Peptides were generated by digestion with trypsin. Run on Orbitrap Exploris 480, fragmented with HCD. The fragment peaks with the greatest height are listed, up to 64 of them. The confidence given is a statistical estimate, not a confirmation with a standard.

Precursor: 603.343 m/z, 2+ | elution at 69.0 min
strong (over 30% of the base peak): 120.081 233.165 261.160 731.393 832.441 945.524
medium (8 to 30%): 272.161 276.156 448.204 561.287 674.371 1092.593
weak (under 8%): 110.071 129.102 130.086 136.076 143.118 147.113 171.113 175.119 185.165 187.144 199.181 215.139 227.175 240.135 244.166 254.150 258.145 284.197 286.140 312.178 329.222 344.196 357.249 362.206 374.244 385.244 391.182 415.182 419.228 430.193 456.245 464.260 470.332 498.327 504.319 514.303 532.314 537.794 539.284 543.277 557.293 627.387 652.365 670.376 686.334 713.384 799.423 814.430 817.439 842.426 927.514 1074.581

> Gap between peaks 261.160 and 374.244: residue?
Spacing 113.084 -> leucine or isoleucine (L/I), residue mass 113.084.

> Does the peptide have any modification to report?
None to report.

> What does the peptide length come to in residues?
A total of 11 residues.

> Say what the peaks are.
- immonium F, 120.081
- y1-18, 129.102
- y1-17, 130.086
- GL-28 internal, 143.118
- y1, 147.113
- GL internal, 171.113
- LT-28 internal, 187.144
- LL-28 internal, 199.181
- LT internal, 215.139
- LL internal, 227.175
- a2, 233.165
- LTG-18 internal, 254.150
- y2-18, 258.145
- b2, 261.160
- LTG internal, 272.161
- y2, 276.156
- GLL internal, 284.197
- LGD internal, 286.140
- FLT-18 internal, 344.196
- FLT internal, 362.206
- b3, 374.244
- LTGL internal, 385.244
- y3, 391.182
- LGDE internal, 415.182
- FLTG internal, 419.228
- y4-18, 430.193
- y4, 448.204
- y9-18(2+), 464.260
- a5, 504.319
- b5-18, 514.303
- b5, 532.314
- y10-18(2+), 537.794
- y5-18, 543.277
- y5, 561.287
- b6-18, 627.387
- y6, 674.371
- y7-18, 713.384
- y7, 731.393
- y8-18, 814.430
- y8, 832.441
- y9-18, 927.514
- y9, 945.524
- y10-18, 1074.581
- y10, 1092.593

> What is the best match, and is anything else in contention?
IFLTGLLGDEK
Match confidence: confident, 99%

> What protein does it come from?
CooT family nickel-binding protein (GQ588_00900, A0A857DDL8), residues 31 to 41.